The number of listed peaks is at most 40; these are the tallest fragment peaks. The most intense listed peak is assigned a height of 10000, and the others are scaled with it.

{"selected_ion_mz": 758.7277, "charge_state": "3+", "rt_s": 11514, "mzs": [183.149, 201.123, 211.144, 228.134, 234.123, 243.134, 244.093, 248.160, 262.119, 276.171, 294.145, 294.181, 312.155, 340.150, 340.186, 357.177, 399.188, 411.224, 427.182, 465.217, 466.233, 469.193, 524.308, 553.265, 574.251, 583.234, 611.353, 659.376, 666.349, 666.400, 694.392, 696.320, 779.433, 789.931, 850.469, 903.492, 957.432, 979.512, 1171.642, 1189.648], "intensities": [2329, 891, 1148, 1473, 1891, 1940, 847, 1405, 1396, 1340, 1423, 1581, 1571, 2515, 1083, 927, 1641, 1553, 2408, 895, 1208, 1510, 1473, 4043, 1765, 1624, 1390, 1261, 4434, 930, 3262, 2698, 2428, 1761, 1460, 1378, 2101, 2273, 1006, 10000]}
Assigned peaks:
ion	m/z
y2 +TK	248.160
y4 +SM	466.233
y5 +S	553.265
y6 +I	666.349
y7 +I	779.433
y8 +A	850.469
y9 +E	979.512
y11 +PI	1189.648
y12 2+ +K	659.376
y14 2+ +NF	789.931
y16 2+ +NI	903.492
b3 +[Gln->pyro-Glu]-QDL	340.150
b4 +E	469.193
b5 +N	583.234
b6 +I	696.320
b8 +NF	957.432
y11-H2O	1171.642
a3	312.155
PI-CO internal	183.149
IS internal	201.123
PI internal	211.144
NI internal	228.134
NF-CO internal	234.123
LE internal	243.134
EN internal	244.093
NF internal	262.119
FK internal	276.171
PIE internal	340.186
LEN internal	357.177
PIEA internal	411.224
PIEAI internal	524.308
Interpretation: [Gln->pyro-Glu]-QDLENINFKPIEAIISSMTK
Match confidence: 99%
Modifications: cyclisation to pyroglutamate on the N-terminus
Bonds covered: 13 of 19
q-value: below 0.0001
From protein: Signal recognition particle protein (ffh, Q8KD87)
Protein's organism: Chlorobaculum tepidum
Residues the ladder does not order: Q1-L3, N7-F8, P10-I11, S17-M18, T19-K20

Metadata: Derived from Chlorobaculum tepidum TLS. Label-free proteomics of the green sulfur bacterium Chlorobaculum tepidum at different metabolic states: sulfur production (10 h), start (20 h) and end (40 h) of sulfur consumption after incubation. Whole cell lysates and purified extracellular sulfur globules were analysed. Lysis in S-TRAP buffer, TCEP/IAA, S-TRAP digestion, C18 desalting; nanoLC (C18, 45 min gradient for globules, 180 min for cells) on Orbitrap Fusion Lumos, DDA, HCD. Experimental condition: material: whole cell lysate; time: 40 hours post incubation. Digest: trypsin. The spectra were recorded with HCD fragmentation.